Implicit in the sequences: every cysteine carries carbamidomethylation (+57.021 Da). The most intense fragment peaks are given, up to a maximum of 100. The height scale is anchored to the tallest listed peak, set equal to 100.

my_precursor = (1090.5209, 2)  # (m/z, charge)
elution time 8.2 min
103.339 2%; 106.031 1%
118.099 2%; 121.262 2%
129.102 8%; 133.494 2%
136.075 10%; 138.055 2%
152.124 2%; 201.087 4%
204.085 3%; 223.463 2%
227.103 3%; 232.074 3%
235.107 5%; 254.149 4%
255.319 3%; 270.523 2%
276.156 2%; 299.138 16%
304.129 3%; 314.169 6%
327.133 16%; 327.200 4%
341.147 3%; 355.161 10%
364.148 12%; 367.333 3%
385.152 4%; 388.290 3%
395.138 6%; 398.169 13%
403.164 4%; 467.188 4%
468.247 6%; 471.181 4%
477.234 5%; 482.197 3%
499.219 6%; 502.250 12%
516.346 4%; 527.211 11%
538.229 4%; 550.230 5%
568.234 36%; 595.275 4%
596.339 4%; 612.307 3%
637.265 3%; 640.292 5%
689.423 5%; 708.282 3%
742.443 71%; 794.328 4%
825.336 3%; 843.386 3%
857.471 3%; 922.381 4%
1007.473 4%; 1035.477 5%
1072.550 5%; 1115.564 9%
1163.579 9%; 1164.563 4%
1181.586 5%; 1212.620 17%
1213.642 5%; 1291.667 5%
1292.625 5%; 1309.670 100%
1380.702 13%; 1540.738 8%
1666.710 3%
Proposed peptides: {"YYAELCAPPGNSDPEQLKK": 0.99}
Mods: only the fixed ones | Monoisotopic mass: 2179.0256 Da | Precursor error: +0.8 ppm | Matched intensity: 73%
Peaks accounted for:
mz,ion
129.102,y1-H2O
136.075,imm Y
201.087,internal AE
227.103,internal PE
232.074,internal CA
235.107,internal YA
299.138,a2
314.169,internal AEL
327.133,b2
355.161,internal PEQ
364.148,internal YAE
385.152,internal ELC-H2O
388.290,y3
398.169,b3
403.164,internal ELC
471.181,internal PGNSD
477.234,internal YAEL
499.219,a4
516.346,y4
527.211,b4
568.234,internal PPGNSD
596.339,internal PEQLK
640.292,b5
742.443,y6
857.471,y7
1115.564,y10
1212.620,y11
1291.667,y12-H2O
1309.670,y12
1380.702,y13
1540.738,y14

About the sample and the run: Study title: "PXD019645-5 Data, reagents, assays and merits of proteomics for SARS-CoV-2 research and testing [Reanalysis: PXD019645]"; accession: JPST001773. Protein digestion was performed with trypsin. Acquisition was done on Orbitrap Fusion Lumos.